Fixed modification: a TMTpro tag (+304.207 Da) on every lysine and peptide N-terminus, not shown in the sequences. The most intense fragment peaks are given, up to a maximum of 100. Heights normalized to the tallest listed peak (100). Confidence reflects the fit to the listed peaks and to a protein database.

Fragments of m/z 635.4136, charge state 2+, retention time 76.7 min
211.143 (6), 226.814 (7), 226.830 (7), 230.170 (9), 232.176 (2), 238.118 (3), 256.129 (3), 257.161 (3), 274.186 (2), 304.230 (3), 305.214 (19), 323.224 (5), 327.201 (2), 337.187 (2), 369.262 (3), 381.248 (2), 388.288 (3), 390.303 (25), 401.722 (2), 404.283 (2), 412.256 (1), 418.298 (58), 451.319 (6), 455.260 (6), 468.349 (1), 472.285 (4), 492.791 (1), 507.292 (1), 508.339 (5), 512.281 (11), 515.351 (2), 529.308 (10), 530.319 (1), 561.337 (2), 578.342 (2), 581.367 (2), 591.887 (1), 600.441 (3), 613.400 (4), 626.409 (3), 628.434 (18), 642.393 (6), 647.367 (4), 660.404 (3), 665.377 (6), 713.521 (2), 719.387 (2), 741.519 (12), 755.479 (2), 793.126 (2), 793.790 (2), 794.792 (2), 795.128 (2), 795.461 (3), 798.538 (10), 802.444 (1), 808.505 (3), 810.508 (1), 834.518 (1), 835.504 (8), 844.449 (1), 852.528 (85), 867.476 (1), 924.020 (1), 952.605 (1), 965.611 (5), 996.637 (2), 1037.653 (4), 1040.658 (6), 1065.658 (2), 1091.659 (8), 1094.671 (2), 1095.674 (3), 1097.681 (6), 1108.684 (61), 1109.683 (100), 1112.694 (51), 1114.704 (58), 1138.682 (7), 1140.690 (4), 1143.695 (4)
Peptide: LPLIGPTVR
Match confidence: 0.99
Modified residues: only the fixed ones; Elemental formula: C53[13C]7H105N13[15N]2O14; Matched intensity: 41%; Cleavages seen: 6 of 8; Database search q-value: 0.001; Measured neutral mass: 1268.813 Da
Fragment assignments: 238.118: int GPT-H2O, 256.129: int GPT, 257.161: y2-NH3, 274.186: y2, 305.214: tag ion, 381.248: int PLIG, 390.303: a1, 418.298: b1, 455.260: y4-NH3, 472.285: y4, 512.281: y5-NH3, 515.351: b2, 529.308: y5, 600.441: a3, 626.409: p-H2O^2+, 628.434: b3, 642.393: y6, 713.521: a4, 741.519: b4, 755.479: y7, 798.538: b5, 834.518: y8-H2O, 835.504: y8-NH3, 852.528: y8, 996.637: b7

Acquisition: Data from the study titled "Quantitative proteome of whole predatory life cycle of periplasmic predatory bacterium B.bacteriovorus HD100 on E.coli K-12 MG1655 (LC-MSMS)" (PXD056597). The sample was taken from Bdellovibrio bacteriovorus HD100. Sample conditions: strain: HD100 and K-12 MG1655; material: cell pellet; genotype: wild type; medium: Ca/HEPES buffer. The proteins had been digested by trypsin. These spectra were measured on Orbitrap Fusion Lumos.